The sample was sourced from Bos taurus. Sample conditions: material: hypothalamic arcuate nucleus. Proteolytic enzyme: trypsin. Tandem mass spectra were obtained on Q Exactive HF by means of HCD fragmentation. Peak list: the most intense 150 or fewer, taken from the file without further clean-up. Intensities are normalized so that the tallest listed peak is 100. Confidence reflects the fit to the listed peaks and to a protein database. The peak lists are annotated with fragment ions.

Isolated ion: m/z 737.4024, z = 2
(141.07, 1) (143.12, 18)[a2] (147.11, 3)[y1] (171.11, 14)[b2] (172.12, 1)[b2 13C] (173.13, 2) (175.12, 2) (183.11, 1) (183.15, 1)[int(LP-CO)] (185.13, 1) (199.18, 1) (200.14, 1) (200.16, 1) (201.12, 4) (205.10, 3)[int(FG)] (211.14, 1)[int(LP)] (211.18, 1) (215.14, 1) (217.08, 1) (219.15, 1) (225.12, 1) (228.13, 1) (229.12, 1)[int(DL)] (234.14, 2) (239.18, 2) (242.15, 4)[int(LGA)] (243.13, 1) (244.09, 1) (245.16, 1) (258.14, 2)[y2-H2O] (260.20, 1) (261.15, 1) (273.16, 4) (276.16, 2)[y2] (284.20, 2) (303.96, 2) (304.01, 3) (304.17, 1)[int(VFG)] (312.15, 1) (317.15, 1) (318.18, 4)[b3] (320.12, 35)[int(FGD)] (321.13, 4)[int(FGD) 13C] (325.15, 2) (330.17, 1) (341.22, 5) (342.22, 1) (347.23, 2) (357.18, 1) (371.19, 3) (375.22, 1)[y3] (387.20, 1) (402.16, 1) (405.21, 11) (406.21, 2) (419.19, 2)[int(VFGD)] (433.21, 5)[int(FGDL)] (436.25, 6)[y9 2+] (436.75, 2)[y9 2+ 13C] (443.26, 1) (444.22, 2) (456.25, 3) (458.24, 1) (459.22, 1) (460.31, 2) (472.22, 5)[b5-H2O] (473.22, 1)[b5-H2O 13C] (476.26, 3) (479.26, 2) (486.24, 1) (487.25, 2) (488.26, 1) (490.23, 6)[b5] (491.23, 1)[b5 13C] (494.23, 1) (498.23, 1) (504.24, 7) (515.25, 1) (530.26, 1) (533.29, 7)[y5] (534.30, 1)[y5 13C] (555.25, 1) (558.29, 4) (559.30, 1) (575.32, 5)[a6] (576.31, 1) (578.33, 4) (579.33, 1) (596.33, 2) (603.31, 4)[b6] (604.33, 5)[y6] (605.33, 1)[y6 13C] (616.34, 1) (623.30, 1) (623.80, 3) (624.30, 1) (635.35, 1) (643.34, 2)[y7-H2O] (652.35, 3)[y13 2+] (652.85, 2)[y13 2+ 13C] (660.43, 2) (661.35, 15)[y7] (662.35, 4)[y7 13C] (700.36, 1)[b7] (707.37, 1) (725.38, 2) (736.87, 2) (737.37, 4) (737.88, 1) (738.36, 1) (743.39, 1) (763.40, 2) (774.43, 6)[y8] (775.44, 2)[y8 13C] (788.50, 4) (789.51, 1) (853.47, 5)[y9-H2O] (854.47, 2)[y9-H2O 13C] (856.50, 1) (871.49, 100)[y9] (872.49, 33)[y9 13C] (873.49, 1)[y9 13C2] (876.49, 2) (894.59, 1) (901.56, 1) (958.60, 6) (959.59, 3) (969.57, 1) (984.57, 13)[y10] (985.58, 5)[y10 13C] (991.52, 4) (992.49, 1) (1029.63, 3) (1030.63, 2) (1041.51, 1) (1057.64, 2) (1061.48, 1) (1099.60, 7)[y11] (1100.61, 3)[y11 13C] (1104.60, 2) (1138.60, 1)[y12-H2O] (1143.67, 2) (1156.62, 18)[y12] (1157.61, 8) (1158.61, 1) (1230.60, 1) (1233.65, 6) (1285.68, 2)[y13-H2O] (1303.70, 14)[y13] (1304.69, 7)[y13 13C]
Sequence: AVFGDLPLGAGTVEK - near certain, 99%
Modified residues: none
Theoretical neutral mass: 1472.7875 Da
Matched intensity: 66%
Cleavages seen: 12 of 14
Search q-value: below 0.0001
Source protein: Galactose mutarotase (GALM, Q5EA79)
Organism: Bos taurus
Stretches of unproven order: A1-V2, G11-T12
Probable co-eluting peptide: LSENAGIQSLLLSK, charge 2, m/z 736.92; its peaks: b2 201.12, y2 234.14, b3 330.17, y3 347.23, y4 460.31, b5 515.25, y6 660.43, y10 1029.63, y11 1143.67